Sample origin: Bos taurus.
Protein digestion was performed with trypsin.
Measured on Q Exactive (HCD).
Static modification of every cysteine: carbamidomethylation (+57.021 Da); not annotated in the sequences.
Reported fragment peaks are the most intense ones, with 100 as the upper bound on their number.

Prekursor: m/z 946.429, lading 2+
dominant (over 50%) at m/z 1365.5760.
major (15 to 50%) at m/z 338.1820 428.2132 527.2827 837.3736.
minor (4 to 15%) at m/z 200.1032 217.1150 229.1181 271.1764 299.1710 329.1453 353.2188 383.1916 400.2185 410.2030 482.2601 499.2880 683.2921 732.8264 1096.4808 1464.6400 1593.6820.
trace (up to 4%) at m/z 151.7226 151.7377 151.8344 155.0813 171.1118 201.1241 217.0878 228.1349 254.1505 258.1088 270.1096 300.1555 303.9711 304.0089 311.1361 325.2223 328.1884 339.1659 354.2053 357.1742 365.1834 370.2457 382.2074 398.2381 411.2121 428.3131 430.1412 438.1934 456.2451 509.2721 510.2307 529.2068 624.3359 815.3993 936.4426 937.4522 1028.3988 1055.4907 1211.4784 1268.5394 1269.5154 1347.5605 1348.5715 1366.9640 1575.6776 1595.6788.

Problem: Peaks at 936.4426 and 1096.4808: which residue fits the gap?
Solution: Spacing 160.0382 -> cysteine (C) with carbamidomethylation, residue mass 160.0306.

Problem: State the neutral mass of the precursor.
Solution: Subtract 1.00728 from the m/z and multiply the result by 2: 1890.843 Da.

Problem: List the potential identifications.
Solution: AGAVEVPGDCVPTEGDYR
Conf.: secure
Competing matches: none close

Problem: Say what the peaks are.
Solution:
338.1820	y2
510.2307	y4
837.3736	y7
936.4426	y8
1096.4808	y9
1365.5760	y12
683.2921	y12^2+
1464.6400	y13
732.8264	y13^2+
1593.6820	y14
200.1032	b3
299.1710	b4
428.2132	b5
527.2827	b6
624.3359	b7
1055.4907	b11
1347.5605	y12-H2O
1575.6776	y14-H2O
410.2030	b5-H2O
509.2721	b6-H2O
271.1764	a4
400.2185	a5
499.2880	a6
155.0813	int PG
171.1118	int AV
201.1241	int VE-CO
228.1349	int GAV
229.1181	int VE
254.1505	int VPG
270.1096	int PGD
300.1555	int AVE
328.1884	int VEV
357.1742	int GAVE
383.1916	int EVPG
430.1412	int PGDC
529.2068	int PGDCV
1348.5715	y12-H2O 13C

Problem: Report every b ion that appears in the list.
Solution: b3, b4, b5, b6, b7 and b11.

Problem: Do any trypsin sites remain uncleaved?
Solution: Missed sites: 0.

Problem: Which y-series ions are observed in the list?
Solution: y2, y4, y7, y8, y9, y12, y13 and y14.

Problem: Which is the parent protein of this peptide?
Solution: Obscurin-like protein 1 (OBSL1, E1BNH9), residues 572 to 589.